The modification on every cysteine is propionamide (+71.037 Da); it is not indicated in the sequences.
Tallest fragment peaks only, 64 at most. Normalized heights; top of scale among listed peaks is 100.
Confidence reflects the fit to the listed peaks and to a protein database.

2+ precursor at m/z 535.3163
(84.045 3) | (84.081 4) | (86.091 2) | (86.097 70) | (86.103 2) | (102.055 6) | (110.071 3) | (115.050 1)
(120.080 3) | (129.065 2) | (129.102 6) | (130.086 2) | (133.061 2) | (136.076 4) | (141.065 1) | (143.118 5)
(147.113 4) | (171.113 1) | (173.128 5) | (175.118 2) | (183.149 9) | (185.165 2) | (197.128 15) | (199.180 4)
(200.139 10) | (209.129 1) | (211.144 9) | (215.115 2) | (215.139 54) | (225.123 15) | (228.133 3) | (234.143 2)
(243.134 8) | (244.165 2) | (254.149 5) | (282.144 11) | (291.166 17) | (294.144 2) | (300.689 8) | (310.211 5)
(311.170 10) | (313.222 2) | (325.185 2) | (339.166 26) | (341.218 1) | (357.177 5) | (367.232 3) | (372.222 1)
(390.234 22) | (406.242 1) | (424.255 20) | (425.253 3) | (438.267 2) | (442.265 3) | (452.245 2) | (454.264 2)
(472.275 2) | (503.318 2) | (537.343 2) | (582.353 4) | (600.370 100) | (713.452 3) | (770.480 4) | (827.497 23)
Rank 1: ELGGIPIVGSK
P(correct): 99%
PTMs: none | Theoretical neutral mass: 1068.6179 Da | Precursor error: +0.1 ppm | Matched intensity: 79% | Bonds covered: 9 of 10 | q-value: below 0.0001 | Protein match: Armadillo repeat containing 10 (ARMC10, A0ABI0NM64) | Protein positions: 101-111 | Order not shown by the fragments: E1-L2
Peak identities:
147.11	y(1)
234.14	y(2)
291.17	y(3)
390.23	y(4)
503.32	y(5)
600.37	y(6)
300.69	y(6)++
713.45	y(7)
770.48	y(8)
827.50	y(9)
243.13	b(2)
357.18	b(4)
129.10	y(1)-H2O
130.09	y(1)-NH3
372.22	y(4)-H2O
225.12	b(2)-H2O
282.14	b(3)-H2O
339.17	b(4)-H2O
452.25	b(5)-H2O
102.06	a(1)
215.14	a(2)
115.05	int GG
143.12	int LG-CO
171.11	int LG
183.15	int IP-CO
211.14	int IP
228.13	int LGG
310.21	int PIV
325.19	int GGIP
341.22	int LGGI
367.23	int PIVG
454.26	int PIVGS
84.05	imm. E-H2O
84.08	imm. K-NH3
86.10	imm. L/I

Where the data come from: The sample was taken from Bos taurus. Sample details: strain: German Holstein; material: kidney cortex and medulla; medium: total mixed ration, 15% crude protein. Digestion: trypsin. Spectrometer: Q Exactive HF.